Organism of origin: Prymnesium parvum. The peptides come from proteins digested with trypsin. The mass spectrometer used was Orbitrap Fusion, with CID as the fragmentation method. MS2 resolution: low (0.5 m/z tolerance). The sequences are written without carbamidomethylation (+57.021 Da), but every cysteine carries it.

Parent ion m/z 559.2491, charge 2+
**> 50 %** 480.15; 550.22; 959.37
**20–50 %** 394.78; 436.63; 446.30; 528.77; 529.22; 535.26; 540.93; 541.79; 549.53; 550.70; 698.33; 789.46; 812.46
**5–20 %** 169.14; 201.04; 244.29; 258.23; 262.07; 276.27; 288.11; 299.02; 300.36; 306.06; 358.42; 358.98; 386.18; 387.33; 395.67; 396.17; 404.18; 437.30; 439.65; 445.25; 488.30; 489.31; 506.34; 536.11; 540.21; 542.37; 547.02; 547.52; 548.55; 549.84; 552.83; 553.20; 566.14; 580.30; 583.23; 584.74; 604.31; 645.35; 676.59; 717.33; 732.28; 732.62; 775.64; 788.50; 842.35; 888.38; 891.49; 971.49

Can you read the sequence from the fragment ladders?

A precursor at m/z 559.2491 with charge 2+ means a neutral mass of 1116.484 Da.

The y ladder begins at 19.018 (water plus a proton) and is read from the C-terminus:
y2 276.27: +257.25 = a gap that fits A + W, or C(+57.02) + P, or E + K/Q, or R + T (order open)
y3 404.18: +127.91 = K/Q
y4 535.26: +131.08 = M
y5 698.33: +163.07 = Y
y6 812.46: +114.13 = N
y7 959.37: +146.91 = F
From the last y ion up to MH+: 158.12 = a gap that fits A + S, or G + T (order open)

From a start of one proton (1.007), the b ions read from the N-terminal end:
b 306.06: +305.05 = unidentified residues
b 583.23: +277.17 = a gap that fits N + Y (order open)
b 842.35: +259.12 = a gap that fits C(+57.02) + V, or K/Q + M (order open)
b 971.49: +129.14 = E
Remainder from the last b ion to MH+ minus water: 127.99 = K/Q

What the steps support is <158.12>FNYM(K/Q)E(K/Q); they leave the rest open.

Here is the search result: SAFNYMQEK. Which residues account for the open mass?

158.12 Da is SA, whose residues add up to 158.069.
Total: 1116.491 Da calculated, 1116.484 Da from the precursor.

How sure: confident
Peak labels: y7++ (480.15), precursor-H2O++ (550.22), y7 (959.37), y5 (698.33), y6 (812.46), y4 (535.26), b5 (583.23), y3-H2O (386.18), y3 (404.18), b7 (842.35), b3 (306.06), b8 (971.49), b3-H2O (288.11), y2 (276.27)